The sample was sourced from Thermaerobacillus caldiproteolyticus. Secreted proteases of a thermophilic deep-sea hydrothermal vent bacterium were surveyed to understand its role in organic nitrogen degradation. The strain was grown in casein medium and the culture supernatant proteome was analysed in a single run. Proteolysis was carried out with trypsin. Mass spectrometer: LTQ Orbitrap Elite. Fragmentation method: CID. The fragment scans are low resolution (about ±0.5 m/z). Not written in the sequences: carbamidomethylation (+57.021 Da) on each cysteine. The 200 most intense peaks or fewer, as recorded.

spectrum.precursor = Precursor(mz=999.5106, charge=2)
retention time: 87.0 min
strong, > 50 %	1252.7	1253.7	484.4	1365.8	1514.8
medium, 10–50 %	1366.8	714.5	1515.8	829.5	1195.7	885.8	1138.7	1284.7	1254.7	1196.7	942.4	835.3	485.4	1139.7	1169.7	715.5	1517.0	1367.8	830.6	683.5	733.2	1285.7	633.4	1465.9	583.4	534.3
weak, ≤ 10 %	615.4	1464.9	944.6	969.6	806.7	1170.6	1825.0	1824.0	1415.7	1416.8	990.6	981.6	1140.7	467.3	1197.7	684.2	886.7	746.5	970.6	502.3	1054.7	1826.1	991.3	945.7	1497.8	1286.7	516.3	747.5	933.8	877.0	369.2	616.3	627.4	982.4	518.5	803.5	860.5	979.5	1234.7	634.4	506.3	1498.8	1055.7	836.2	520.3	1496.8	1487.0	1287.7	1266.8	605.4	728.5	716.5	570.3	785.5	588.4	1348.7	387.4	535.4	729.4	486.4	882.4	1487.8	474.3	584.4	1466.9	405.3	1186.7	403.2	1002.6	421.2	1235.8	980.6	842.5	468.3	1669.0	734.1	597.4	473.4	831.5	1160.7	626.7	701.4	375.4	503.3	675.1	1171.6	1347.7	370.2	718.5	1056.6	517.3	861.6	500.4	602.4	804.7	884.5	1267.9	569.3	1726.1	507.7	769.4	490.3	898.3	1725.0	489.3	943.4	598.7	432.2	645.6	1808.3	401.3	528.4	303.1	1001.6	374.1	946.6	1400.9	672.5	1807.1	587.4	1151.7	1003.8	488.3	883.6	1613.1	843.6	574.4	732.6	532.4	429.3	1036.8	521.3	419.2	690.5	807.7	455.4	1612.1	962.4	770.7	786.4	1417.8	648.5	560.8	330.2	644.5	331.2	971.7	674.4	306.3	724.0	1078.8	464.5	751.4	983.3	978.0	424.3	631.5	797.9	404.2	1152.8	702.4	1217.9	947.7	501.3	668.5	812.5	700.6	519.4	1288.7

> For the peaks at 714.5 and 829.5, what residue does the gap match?
The step is 115.0; aspartate (D) has residue mass 115.0 and matches it.

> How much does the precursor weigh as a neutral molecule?
Taking the proton mass 1.00728 off the m/z and then multiplying by 2 gives 1997.007 Da.

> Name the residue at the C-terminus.
Arginine, symbol R.

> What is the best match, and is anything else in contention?
DITGFVLGGHGDDMVPLVR (99%)

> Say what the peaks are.
387.4 → y3+
484.4 → y4+
485.4 → y4+ 13C
506.3 → a5+
516.3 → b5-H2O+
517.3 → b5-H2O+ 13C
534.3 → b5+
535.4 → b5+ 13C
583.4 → y5+
584.4 → y5+ 13C
605.4 → a6+
615.4 → b6-H2O+
616.3 → b6-H2O+ 13C
633.4 → b6+
634.4 → b6+ 13C
683.5 → y13++
714.5 → y6+
715.5 → y6+ 13C
728.5 → b7-H2O+
733.2 → y14++
746.5 → b7+
785.5 → b8-H2O+
786.4 → b8-H2O+ 13C
803.5 → b8+
804.7 → b8+ 13C
806.7 → y15++ or b16++
829.5 → y7+
830.6 → y7+ 13C
835.3 → y16++
842.5 → b9-H2O+
843.6 → b9-H2O+ 13C
860.5 → b9+
861.6 → b9+ 13C
885.8 → y17++
942.4 → y18++
944.6 → y8+
945.7 → y8+ 13C
969.6 → a10+
979.5 → b10-H2O+
980.6 → b10-H2O+ 13C
990.6 → precursor-H2O++
1054.7 → b11+
1055.7 → b11+ 13C
1138.7 → y10+
1139.7 → y10+ 13C
1169.7 → b12+
1170.6 → b12+ 13C
1195.7 → y11+
1196.7 → y11+ 13C
1234.7 → y12-H2O+
1235.8 → y12-H2O+ 13C
1252.7 → y12+
1253.7 → y12+ 13C
1284.7 → b13+
1285.7 → b13+ 13C
1347.7 → y13-H2O+
1365.8 → y13+
1366.8 → y13+ 13C
1415.7 → b14+
1416.8 → b14+ 13C
1464.9 → y14+
1496.8 → b15-H2O+
1514.8 → b15+
1515.8 → b15+ 13C
1669.0 → y16+
1824.0 → b18+
1825.0 → b18+ 13C